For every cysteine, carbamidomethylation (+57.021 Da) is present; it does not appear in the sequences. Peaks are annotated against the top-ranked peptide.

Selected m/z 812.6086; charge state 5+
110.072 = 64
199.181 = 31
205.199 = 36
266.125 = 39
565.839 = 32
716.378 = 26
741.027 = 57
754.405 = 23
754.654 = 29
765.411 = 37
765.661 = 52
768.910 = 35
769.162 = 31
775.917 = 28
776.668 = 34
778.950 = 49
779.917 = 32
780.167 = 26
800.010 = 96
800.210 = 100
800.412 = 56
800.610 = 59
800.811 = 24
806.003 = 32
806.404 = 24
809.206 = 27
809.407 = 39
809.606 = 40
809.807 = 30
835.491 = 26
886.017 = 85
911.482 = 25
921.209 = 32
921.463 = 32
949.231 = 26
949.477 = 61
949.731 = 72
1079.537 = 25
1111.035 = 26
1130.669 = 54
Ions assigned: y20^2+ 1111.035, y20^3+ 741.027, b2 +HQ 266.125, b7 765.411, b17-17^2+ 911.482, precursor-17^5+ 809.206, imm(H) 110.072, precursor-17^5+ isotope 809.407, precursor-17^5+ 2nd isotope 809.606, precursor-17^5+ 3rd isotope 809.807
Assignment: HQLFAAPYRDLPASLSAPMSAAHQLQAM[Oxidation]HAQSAELQR
Confidence in the match: 0.40
Lower-ranked matches: HQLFAAPYRDLPASLSAPM[Oxidation]SAAHQLQAMHAQSAELQR [0.20]

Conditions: Source organism: Homo sapiens. Conditions of this sample: strain: U2OS; material: cells; method: Q Exactive HF; fraction: F6. The proteins were cleaved with trypsin. For these spectra the fragmentation method was HCD.